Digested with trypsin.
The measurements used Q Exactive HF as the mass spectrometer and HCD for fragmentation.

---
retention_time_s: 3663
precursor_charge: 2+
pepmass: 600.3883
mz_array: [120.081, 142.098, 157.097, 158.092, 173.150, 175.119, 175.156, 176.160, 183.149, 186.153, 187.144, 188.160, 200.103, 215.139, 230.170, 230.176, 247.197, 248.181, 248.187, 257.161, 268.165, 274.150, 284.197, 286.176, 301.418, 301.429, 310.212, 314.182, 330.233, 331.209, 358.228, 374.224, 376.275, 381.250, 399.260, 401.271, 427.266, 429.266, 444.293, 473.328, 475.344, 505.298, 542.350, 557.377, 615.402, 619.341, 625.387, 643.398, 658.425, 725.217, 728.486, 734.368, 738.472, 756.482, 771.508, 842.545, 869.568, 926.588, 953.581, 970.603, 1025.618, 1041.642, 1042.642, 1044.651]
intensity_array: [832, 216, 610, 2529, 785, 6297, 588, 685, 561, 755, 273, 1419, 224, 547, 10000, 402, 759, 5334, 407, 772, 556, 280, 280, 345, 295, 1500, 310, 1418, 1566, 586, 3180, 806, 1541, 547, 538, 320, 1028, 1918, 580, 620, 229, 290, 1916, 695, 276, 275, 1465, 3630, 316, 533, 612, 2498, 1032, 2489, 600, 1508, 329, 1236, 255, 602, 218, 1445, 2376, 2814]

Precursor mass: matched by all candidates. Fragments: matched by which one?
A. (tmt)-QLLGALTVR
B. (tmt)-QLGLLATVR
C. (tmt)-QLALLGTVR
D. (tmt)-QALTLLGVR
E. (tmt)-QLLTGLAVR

D - (tmt)-QALTLLGVR. Count of matched b and y ions: 4 for A, 4 for B, 6 for C, 14 for D and 4 for E.

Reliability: 0.99
Fragment matches: 230.170 [intact tag] | 175.119 [y(1)] | 643.398 [b(4)] | 358.228 [b(1)] | 158.092 [y(1)-NH3] | 756.482 [b(5)] | 429.266 [b(2)] | 542.350 [b(3)] | 330.233 [a(1)] | 842.545 [y(8)] | 625.387 [b(4)-H2O] | 314.182 [y(3)-NH3] | 926.588 [b(7)] | 738.472 [b(5)-H2O] | 427.266 [y(4)-NH3] | 257.161 [y(2)-NH3] | 557.377 [y(5)] | 728.486 [a(5)] | 157.097 [int. GV] | 771.508 [y(7)] | 331.209 [y(3)] | 444.293 [y(4)] | 268.165 [int. ALT-H2O] | 215.139 [int. LT] | 399.260 [int. ALTL] | 286.176 [int. ALT] | 869.568 [b(6)] | 401.271 [a(2)] | 658.425 [y(6)] | 284.197 [int. LLG] | 615.402 [a(4)] | 187.144 [int. LT-CO]